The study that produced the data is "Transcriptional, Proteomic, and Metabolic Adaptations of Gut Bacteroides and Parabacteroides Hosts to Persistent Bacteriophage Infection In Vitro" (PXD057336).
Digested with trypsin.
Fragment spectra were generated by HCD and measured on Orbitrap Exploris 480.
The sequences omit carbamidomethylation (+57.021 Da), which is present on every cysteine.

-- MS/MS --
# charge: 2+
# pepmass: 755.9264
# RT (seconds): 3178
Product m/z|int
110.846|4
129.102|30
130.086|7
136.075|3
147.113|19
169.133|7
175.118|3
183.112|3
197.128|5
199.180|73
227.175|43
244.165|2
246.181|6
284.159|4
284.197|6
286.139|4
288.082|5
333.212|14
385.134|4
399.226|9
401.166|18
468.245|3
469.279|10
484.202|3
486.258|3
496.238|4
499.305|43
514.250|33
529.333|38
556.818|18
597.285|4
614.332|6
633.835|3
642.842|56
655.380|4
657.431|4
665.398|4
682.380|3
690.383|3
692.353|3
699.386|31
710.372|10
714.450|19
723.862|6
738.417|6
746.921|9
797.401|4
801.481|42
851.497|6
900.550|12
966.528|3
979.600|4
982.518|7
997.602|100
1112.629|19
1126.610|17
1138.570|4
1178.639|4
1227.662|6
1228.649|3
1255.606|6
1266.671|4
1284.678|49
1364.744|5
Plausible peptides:
* ILGDDPVSGKPVSVK (low)
* LLGDDPVSGKPVSVK (low)
Observed mass: 1509.838 Da
Fragment matches under the best match: y10 = 997.602 | a2 = 199.180 | y13++ = 642.842 | y13 = 1284.678 | y10++ = 499.305 | b2 = 227.175 | y8 = 801.481 | y5 = 529.333 | b5 = 514.250 | y14++ = 699.386 | y1-H2O = 129.102 | y1 = 147.113 | y7 = 714.450 | y11 = 1112.629 | y11++ = 556.818 | int LGDD = 401.166 | y3 = 333.212 | y9 = 900.550 | b7 = 710.372 | int PVSGK = 469.279 | p-H2O++ = 746.921 | b4 = 399.226 | int PV-CO = 169.133 | b10 = 982.518 | y1-NH3 = 130.086 | b3 = 284.197 | y12++ = 614.332 | y2 = 246.181 | y12 = 1227.662 | int GDD = 288.082 | int PV = 197.128 | b14 = 1364.744 | y6 = 657.431 | int LGD = 286.139 | b8 = 797.401 | b12 = 1178.639 | y13-H2O = 1266.671 | int GDDP = 385.134 | int PVS = 284.159 | b5-H2O = 496.238 | y10-H2O = 979.600 | a5 = 486.258 | y14-H2O++ = 690.383 | y13-H2O++ = 633.835 | a7 = 682.380